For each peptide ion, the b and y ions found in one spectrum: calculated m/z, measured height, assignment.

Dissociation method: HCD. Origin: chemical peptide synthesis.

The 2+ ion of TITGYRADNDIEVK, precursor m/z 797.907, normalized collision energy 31
147.113 57 y1+
215.139 29 b2+
246.181 78 y2+
316.187 4 b3+
375.224 21 y3+
488.308 26 y4+
554.257 21 b10++
610.799 4 b11++
675.320 8 b12++
690.841 13 y12++
692.373 4 b6+
717.378 10 y6+
724.854 3 b13++
747.383 3 y13++
878.437 19 b8+
903.442 4 y8+
992.480 5 b9+
1107.506 100 b10+
1220.591 24 b11+
1279.628 4 y11+
1349.633 91 b12+
1380.675 9 y12+
1448.702 21 b13+

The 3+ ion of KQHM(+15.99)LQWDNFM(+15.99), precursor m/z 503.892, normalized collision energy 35
166.053 100 y1+
197.614 1 b3++
257.161 3 b2+
271.131 5 b4++
313.122 15 y2+
327.673 6 b5++
391.703 13 b6++
394.220 10 b3+
484.742 6 b7++
541.255 5 b4+
542.256 18 b8++
599.277 18 b9++
654.339 6 b5+
782.398 6 b6+
1083.504 1 b8+

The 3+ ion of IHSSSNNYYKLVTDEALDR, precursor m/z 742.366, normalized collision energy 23
175.119 6 y1+
251.150 51 b2+
338.182 6 b3+
370.670 1 b7++
452.201 1 b8++
474.267 2 y4+
580.320 3 y10++
597.781 3 b10++
603.310 7 y5+
626.289 1 b6+
654.323 15 b11++
661.851 2 y11++
703.857 14 b12++
718.337 7 y6+
740.332 3 b7+
754.381 3 b13++
811.894 5 b14++
819.384 24 y7+
857.426 2 y14++
876.415 2 b15++
900.942 3 y15++
903.396 5 b8+
918.453 12 y8+
944.458 10 y16++
987.974 100 y17++
1025.990 3 b18++
1031.537 11 y9+
1056.503 2 y18++
1066.459 8 b9+
1159.632 3 y10+
1194.554 2 b10+

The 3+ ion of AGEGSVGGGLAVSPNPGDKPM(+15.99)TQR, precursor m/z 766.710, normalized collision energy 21
129.066 3 b2+
258.108 5 b3+
315.130 5 b4+
388.708 4 y6++
402.162 6 b5+
501.230 14 b6+
523.258 4 y9++
558.252 4 b7+
580.280 1 y10++
615.273 2 b8+
628.806 11 y11++
648.313 2 y5+
672.322 24 y12++
721.856 18 y13++
757.375 32 y14++
776.408 2 y6+
785.379 6 b10+
813.917 7 y15++
842.428 10 y16++
856.416 4 b11+
870.939 23 y17++
891.435 1 y7+
899.449 100 y18++
948.983 23 y19++
955.484 5 b12+
992.499 7 y20++
1021.010 12 y21++
1042.516 2 b13+
1045.510 1 y9+
1085.531 1 y22++
1253.612 1 b15+
1256.605 1 y11+
1343.637 1 y12+
1522.713 1 b18+

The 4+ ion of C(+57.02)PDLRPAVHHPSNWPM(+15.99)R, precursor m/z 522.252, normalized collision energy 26
175.119 7 y1+
210.107 2 y3++
258.091 3 b2+
321.655 8 b5++
322.154 3 y2+
373.118 24 b3+
395.198 10 b10+++
419.207 44 y3+
452.211 100 y7++
456.559 9 b12+++
482.235 28 y12+++
494.574 7 b13+++
520.740 10 y8++
523.764 27 b9++
571.963 69 y14+++
592.293 35 b10++
605.286 13 y4+
610.306 40 y15+++
642.657 83 y16+++
684.336 4 b12++
719.329 17 y5+
722.849 9 y12++
741.357 9 b13++
806.361 9 y6+
834.397 3 b14++
903.414 25 y7+
909.461 8 b8+
1046.520 26 b9+

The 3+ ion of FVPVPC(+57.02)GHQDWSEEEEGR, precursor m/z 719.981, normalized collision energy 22
247.144 13 b2+
344.197 1 b3+
443.265 1 b4+
490.226 1 y4+
619.268 1 y5+
748.311 1 y6+
835.343 2 y7+
858.339 84 y14++
907.874 3 y15++
956.400 100 y16++
1021.422 1 y8+
1136.449 1 y9+

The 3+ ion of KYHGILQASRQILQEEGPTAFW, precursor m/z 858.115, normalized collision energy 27
205.097 100 y1+
352.166 80 y2+
429.224 6 b3+
621.303 8 y5+
641.854 6 b11++
698.396 27 b12++
712.414 10 b6+
754.938 39 b13++
818.968 32 b14++
883.489 44 b15++
948.010 90 b16++
976.521 67 b17++
1075.571 30 b19++
1111.090 100 b20++
1184.624 42 b21++

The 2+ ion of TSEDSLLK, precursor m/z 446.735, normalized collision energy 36
147.113 71 y1+
189.087 65 b2+
260.197 100 y2+
318.130 1 b3+
373.281 21 y3+
433.157 1 b4+
460.313 50 y4+
520.189 1 b5+
575.340 52 y5+
704.383 41 y6+
791.415 43 y7+

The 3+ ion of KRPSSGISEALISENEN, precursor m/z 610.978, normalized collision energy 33
133.061 100 y1+
262.103 3 y2+
285.203 4 b2+
363.716 5 b7++
376.146 3 y3+
407.233 3 b8++
471.754 11 b9++
507.272 41 b10++
563.814 47 b11++
613.342 5 b6+
620.356 15 b12++
663.872 6 b13++
726.426 9 b7+
728.394 7 b14++
785.415 8 b15++
813.458 3 b8+
849.936 5 b16++
942.500 5 b9+
1013.537 10 b10+
1126.621 11 b11+
1239.706 3 b12+

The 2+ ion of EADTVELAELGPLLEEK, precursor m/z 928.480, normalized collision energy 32
147.113 10 y1+
201.087 10 b2+
276.155 19 y2+
316.114 13 b3+
405.198 23 y3+
417.162 20 b4+
514.287 2 y9++
516.230 16 b5+
518.282 29 y4+
631.366 2 y5+
645.273 14 b6+
728.419 44 y6+
758.357 10 b7+
785.440 100 y7+
829.394 7 b8+
898.524 40 y8+
958.436 5 b9+
1027.567 35 y9+
1071.520 1 b10+
1098.604 58 y10+
1128.542 1 b11+
1211.688 33 y11+
1340.731 45 y12+
1439.799 10 y13+
1540.847 3 y14+
1655.874 1 y15+